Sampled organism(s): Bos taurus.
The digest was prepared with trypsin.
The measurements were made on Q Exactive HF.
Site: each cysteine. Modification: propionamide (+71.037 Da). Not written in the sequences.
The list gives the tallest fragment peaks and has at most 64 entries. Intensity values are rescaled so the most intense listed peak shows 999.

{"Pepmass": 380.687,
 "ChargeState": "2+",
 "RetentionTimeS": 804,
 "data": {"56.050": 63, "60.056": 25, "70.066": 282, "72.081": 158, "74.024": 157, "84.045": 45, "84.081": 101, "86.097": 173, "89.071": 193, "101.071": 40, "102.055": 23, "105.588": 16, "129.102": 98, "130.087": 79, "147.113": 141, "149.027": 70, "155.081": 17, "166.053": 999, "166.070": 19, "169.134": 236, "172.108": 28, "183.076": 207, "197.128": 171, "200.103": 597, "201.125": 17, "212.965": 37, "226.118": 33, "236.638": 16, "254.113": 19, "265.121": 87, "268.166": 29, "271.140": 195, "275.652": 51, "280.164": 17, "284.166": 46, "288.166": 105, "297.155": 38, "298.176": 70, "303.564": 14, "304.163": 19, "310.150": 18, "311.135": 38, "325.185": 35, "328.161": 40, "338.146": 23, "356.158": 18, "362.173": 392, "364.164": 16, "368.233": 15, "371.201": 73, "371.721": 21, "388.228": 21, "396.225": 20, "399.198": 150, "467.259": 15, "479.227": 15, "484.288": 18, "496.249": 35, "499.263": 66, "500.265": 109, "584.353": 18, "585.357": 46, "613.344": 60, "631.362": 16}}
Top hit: AQAQPVM(ox)
Confidence in the match: near certain, 98%
Runners-up: none close
Calculated mass: 759.3585 Da; Matched intensity: 66%; Backbone bonds with an ion: 5 of 6; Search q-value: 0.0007; Protein's organism: Bos taurus; Neutral mass: 759.359 Da; Order taken from the database: A1-Q2
Ion assignments:
  70.07 imm P
  72.08 imm V
  84.05 imm Q-NH3
  101.07 imm Q
  102.06 y1-CH4SO
  166.05 y1
  169.13 int. PV-CO
  172.11 a2
  183.08 b2-NH3
  197.13 int. PV
  200.10 b2
  226.12 int. QP
  254.11 b3-NH3
  265.12 y2
  271.14 b3
  297.16 int. AQP
  298.18 y3-CH4SO
  325.19 int. QPV
  328.16 int. QAQ
  362.17 y3
  371.20 a4
  396.23 int. AQPV
  399.20 b4
  479.23 b5-NH3
  496.25 b5